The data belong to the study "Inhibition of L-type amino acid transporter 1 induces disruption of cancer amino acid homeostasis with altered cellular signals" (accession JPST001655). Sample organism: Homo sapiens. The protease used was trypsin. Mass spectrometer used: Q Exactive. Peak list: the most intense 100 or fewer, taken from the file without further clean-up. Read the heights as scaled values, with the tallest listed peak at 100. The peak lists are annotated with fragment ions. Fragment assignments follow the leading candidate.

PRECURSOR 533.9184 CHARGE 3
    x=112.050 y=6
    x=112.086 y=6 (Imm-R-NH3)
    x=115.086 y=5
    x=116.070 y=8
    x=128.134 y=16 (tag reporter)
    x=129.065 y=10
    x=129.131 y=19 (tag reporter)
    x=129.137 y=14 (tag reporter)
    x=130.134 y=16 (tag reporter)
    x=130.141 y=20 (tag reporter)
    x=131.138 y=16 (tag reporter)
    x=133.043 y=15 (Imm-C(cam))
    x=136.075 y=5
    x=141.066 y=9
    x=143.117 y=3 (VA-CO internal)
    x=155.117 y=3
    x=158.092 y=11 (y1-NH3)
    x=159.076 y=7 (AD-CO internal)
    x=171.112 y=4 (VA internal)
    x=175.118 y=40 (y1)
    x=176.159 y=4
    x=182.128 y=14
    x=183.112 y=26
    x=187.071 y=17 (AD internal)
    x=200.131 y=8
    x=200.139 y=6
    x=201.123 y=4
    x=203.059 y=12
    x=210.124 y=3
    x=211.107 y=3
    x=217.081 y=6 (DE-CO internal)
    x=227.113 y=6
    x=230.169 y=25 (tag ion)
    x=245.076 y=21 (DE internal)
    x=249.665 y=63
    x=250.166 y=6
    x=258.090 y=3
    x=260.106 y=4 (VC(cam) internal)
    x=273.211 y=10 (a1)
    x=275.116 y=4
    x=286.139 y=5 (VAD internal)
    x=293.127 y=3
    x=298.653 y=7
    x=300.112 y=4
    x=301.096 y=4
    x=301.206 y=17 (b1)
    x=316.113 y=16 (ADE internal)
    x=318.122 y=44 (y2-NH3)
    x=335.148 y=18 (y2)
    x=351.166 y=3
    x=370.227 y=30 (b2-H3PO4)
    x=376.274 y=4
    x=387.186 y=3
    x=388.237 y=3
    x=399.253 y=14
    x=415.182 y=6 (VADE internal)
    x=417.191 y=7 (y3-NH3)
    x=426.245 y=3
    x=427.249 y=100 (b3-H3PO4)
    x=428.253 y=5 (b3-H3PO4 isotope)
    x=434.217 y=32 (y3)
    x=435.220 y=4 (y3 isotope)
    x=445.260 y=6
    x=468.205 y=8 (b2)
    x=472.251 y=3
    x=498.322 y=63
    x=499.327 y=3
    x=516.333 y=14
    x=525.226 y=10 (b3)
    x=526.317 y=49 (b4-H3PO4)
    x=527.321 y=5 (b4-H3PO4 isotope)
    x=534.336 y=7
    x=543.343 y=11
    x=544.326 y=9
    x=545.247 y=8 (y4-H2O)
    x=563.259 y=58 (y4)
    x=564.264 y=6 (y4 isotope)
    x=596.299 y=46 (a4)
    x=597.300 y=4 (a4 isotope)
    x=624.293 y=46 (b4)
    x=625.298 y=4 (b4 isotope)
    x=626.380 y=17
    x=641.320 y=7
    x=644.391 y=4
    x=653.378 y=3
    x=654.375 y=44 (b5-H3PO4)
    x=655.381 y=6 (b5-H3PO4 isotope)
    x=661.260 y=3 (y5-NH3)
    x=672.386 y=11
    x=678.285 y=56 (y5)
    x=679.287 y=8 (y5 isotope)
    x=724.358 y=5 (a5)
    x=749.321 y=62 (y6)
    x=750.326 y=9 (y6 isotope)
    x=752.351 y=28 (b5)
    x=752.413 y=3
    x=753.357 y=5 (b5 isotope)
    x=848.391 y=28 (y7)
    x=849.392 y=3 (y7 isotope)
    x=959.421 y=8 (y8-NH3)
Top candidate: (tmt)-AS(ph)GVQVADEVC(cam)R [secure]
Modifications: a TMT 6/10/11-plex tag on the N-terminus, phosphorylation on S2 and carbamidomethylation on C11
Chemical formula: C59[13C]4H108N18[15N]O25PS
Mass error: +0.4 ppm
Intensity explained: 72%
Backbone bonds with an ion: 11 of 11
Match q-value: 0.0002
Protein: Destrin (DSTN, P60981)
Residues: 2-13
Measured neutral mass: 1598.733 Da
Order not shown by the fragments: none